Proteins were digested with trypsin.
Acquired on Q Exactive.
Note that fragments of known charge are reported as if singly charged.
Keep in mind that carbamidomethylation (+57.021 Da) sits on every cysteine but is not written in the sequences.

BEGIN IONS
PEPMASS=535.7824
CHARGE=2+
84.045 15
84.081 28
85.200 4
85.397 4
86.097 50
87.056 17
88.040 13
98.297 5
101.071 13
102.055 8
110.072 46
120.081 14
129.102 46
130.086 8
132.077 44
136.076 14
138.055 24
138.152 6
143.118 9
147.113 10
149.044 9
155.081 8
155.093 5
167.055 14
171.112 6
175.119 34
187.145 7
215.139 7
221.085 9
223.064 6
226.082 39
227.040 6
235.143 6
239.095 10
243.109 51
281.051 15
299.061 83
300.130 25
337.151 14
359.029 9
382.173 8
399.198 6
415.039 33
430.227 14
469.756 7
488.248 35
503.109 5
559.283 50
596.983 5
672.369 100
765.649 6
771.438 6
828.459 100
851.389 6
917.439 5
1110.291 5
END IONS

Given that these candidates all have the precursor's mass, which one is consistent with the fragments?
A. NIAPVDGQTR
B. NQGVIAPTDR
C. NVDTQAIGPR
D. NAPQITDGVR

Answer: B
Matched ions (b and y): 1 for A, 9 for B, 1 for C and 1 for D.

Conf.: 0.99
Assigned peaks:
mz,ion
175.119,y1+
488.248,y4+
559.283,y5+
672.369,y6+
771.438,y7+
828.459,y8+
243.109,b2+
300.130,b3+
399.198,b4+
469.756,y9-H2O++
226.082,b2-NH3+
382.173,b4-NH3+
87.056,a1+
84.045,Imm-Q-NH3
86.097,Imm-L/I
88.040,Imm-D
101.071,Imm-Q